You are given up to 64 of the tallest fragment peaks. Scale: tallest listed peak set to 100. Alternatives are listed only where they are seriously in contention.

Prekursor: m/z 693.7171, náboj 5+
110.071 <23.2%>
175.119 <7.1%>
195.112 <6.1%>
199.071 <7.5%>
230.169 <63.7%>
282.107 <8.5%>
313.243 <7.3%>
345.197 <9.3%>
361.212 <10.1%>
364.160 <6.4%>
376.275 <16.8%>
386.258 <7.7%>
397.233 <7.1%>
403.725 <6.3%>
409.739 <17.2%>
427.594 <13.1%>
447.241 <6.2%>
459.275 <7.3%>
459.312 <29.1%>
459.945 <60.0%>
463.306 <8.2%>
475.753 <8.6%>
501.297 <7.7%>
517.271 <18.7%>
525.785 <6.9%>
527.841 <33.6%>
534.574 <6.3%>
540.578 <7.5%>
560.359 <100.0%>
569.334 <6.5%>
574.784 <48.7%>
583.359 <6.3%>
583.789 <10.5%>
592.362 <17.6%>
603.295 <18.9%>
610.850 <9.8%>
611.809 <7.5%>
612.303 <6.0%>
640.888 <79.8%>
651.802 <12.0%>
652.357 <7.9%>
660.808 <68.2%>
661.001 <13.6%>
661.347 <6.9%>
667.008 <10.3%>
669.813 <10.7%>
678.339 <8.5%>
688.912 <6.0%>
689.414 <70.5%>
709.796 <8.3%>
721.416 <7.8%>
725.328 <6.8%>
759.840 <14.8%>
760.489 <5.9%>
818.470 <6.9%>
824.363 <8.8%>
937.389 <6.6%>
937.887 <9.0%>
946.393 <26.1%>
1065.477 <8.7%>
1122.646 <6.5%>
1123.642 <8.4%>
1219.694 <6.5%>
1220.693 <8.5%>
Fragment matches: 560.359 = y3, 640.888 = y7++, 689.414 = y8++, 660.808 = b11-H3PO4++, 230.169 = cleaved tag, 459.945 = y8+++, 574.784 = b9-H3PO4++, 527.841 = y5++, 459.312 = y4++, 110.071 = imm. H, 603.295 = b10-H3PO4++, 517.271 = b8-H3PO4++, 592.362 = y6++, 376.275 = y1, 427.594 = y7+++, 345.197 = b1, 475.753 = b7++, 709.796 = b11++, 463.306 = y2, 721.416 = int(PEHK(tmt)), 501.297 = b2, 818.470 = int(PPEHK(tmt)), 725.328 = b12-H3PO4++, 364.160 = int(PEH), 403.725 = b5++, 583.359 = y6-H2O++, 447.241 = b6++, 195.112 = int(PP)
Interpretation: (tmt)-DRPHASGT(ph)DGDES(ph)EEDPPEHK(tmt)PSK(tmt) - 0.98
Elemental formula: C130[13C]12H223N36[15N]3O57P2
Calculated monoisotopic mass: 3463.5539 Da
Precursor error: -1.4 ppm
Intensity explained: 70%
Backbone bonds with an ion: 14 of 23
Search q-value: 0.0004
Protein: Trimethylguanosine synthase (TGS1, Q96RS0)
Position in protein: 400-423
Observed mass: 3463.549 Da

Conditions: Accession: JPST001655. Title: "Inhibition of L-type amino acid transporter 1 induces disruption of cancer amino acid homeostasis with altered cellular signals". Material from Homo sapiens was analysed. Digestion of the proteins employed trypsin. Acquired on Q Exactive.